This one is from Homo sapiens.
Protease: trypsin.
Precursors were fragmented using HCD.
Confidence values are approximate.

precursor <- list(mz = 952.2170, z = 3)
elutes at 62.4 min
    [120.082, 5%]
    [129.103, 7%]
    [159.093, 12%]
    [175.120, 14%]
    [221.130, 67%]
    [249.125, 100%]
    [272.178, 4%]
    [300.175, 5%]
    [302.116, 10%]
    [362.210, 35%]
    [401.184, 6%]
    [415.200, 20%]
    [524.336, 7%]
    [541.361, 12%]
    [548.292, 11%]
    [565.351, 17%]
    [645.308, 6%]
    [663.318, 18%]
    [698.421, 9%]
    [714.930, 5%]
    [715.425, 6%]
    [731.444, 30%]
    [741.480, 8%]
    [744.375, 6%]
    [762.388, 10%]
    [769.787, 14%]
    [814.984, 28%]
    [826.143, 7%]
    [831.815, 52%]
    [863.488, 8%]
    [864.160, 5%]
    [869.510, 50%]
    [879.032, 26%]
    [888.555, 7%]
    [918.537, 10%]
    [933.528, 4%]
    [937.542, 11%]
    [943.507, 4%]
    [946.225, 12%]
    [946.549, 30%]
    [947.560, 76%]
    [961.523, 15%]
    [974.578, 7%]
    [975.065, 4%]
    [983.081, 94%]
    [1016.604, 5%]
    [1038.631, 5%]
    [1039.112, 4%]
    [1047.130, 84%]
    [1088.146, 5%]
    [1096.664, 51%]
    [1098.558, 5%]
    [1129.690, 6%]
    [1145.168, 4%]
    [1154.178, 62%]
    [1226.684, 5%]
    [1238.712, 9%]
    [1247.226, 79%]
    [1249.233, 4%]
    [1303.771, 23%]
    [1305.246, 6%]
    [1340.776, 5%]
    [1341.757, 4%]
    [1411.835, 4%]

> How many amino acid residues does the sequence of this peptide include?
It has 24 residues.

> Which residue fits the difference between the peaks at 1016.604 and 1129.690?
For a gap of 113.086, the match is leucine or isoleucine (L/I), with residue mass 113.084.

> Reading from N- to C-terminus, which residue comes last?
Arginine, i.e. R.

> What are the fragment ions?
175.120  y(1) +R
541.361  y(4) +PRL
741.480  y(6) +SI
888.555  y(7) +F
1016.604  y(8) +Q
1129.690  y(9) +L
565.351  y(9)^2
714.930  y(12)^2 +GLE
814.984  y(14)^2 +SI
879.032  y(15)^2 +K
947.560  y(16)^2 +H
983.081  y(17)^2 +A
1047.130  y(18)^2 +K
1096.664  y(19)^2 +V
1154.178  y(20)^2 +D
1247.226  y(21)^2 +W
831.815  y(21)^3
1303.771  y(22)^2 +I
869.510  y(22)^3
918.537  y(23)^3 +F
249.125  b(2) +TF
362.210  b(3) +I
548.292  b(4) +W
663.318  b(5) +D
762.388  b(6) +V
961.523  b(8) +KA
1226.684  b(10) +HK
524.336  y(4)-NH3
974.578  y(17)-NH3^2
1088.146  y(19)-NH3^2
1145.168  y(20)-H2O^2
1238.712  y(21)-NH3^2
645.308  b(5)-H2O
744.375  b(6)-H2O
943.507  b(8)-H2O
221.130  a(2)
933.528  a(8)
946.549  parent-NH3^3
272.178  internal IW-CO
300.175  internal IW
302.116  internal WD
401.184  internal WDV
415.200  internal IWD
120.082  imm F
159.093  imm W

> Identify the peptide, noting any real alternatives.
1. TFIWDVKAHKSIGLELQFSIPRLR	almost certain, 99%